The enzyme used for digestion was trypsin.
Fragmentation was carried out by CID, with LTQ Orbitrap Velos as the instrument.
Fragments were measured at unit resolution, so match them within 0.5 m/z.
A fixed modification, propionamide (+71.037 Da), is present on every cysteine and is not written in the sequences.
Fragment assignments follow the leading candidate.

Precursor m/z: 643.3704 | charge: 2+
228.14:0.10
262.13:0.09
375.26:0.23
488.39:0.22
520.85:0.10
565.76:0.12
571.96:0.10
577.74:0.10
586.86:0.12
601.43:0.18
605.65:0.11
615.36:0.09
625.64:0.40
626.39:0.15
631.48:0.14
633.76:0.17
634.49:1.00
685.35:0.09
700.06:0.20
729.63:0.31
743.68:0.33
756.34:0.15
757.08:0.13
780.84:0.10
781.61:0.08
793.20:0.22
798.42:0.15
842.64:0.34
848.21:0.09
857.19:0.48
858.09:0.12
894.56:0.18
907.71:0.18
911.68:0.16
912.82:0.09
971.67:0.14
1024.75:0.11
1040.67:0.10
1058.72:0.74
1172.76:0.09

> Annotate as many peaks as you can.
y2: 262.13
y3: 375.26
y4: 488.39
y5: 601.43
y6: 729.63
y7: 842.64
y8: 971.67
y9: 1058.72
y10: 1172.76
y10(2+): 586.86
b2: 228.14
b6: 685.35
b7: 798.42
b8: 911.68
b9: 1024.75
y9-H2O: 1040.67
b8-NH3: 894.56
precursor-H2O(2+): 634.49
b8 iso1: 912.82

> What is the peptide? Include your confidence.
INSELQLIIDK [confident]

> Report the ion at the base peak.
m/z 634.49 = precursor-H2O(2+); the whole peptide after loss of water.